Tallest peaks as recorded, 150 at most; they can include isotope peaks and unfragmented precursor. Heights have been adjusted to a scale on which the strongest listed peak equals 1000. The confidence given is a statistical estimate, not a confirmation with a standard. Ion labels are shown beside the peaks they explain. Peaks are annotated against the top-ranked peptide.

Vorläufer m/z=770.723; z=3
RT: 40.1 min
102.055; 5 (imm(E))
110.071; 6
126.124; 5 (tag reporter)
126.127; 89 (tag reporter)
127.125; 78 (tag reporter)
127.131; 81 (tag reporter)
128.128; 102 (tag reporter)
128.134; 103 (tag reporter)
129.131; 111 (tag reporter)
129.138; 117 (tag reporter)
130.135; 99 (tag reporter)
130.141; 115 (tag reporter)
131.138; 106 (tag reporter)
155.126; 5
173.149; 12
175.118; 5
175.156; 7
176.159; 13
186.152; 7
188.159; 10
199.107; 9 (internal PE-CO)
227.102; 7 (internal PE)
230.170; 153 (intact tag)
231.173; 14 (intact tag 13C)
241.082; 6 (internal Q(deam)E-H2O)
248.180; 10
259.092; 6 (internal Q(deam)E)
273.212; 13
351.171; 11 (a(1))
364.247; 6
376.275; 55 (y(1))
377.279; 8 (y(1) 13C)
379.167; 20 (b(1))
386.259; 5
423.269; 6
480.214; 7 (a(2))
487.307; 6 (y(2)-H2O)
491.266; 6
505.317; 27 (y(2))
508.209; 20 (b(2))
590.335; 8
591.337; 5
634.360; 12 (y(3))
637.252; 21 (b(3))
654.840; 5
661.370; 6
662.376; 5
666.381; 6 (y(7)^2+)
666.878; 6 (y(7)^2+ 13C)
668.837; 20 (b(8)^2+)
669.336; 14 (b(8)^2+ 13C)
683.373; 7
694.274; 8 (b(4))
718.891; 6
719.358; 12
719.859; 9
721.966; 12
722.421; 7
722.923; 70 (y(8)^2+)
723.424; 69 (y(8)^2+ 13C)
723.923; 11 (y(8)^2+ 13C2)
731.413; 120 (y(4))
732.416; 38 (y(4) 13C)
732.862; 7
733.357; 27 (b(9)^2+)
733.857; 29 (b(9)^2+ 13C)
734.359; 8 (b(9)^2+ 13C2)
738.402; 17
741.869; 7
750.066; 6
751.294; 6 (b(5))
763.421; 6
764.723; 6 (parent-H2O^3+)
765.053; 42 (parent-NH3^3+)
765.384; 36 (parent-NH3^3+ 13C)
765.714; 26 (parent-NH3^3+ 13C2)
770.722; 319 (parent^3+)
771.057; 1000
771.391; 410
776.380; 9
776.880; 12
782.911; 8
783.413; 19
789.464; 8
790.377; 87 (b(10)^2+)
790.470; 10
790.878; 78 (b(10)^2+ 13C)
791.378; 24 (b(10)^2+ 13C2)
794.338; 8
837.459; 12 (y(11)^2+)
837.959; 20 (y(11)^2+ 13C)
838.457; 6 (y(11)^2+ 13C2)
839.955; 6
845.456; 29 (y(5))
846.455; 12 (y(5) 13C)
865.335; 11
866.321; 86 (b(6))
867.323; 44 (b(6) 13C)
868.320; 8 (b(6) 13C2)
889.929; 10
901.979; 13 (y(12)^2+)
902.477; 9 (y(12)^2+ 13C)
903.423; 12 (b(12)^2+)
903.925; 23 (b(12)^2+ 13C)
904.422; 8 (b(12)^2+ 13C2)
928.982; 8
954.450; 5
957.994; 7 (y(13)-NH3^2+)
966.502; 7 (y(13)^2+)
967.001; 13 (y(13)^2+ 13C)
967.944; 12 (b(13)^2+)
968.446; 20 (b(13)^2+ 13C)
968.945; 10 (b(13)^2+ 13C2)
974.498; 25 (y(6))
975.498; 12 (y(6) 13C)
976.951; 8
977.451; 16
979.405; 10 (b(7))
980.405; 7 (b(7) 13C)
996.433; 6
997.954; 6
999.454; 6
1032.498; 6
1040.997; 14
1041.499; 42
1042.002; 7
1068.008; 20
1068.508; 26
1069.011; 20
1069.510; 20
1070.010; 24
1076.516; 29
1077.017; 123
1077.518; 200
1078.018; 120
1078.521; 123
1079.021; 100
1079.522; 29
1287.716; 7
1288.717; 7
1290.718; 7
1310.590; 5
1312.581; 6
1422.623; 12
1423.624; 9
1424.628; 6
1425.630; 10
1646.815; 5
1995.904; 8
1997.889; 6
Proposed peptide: (tmt)-C(mmts)Q(deam)EGGDIK(tmt)ENPEEK(tmt) (99%)
Monoisotopic mass: 2309.1488 Da
Cleavages seen: 13 of 13
Protein's organism: Mus musculus
Observed mass: 2309.147 Da

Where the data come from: Species sampled: Mus musculus. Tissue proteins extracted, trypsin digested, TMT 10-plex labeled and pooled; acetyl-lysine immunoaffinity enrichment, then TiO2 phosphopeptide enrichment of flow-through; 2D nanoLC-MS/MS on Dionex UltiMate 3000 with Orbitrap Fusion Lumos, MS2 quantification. Sample details: strain: C57BL/6J; material: quadriceps muscle; extract: TiO2 phosphopeptide enrichment (acetyl-lysine flow-through); sex: female; mixed groups: young, aged, aged + Corylin, pooled reference. The protease here was trypsin. Acquisition was done on Orbitrap Fusion Lumos.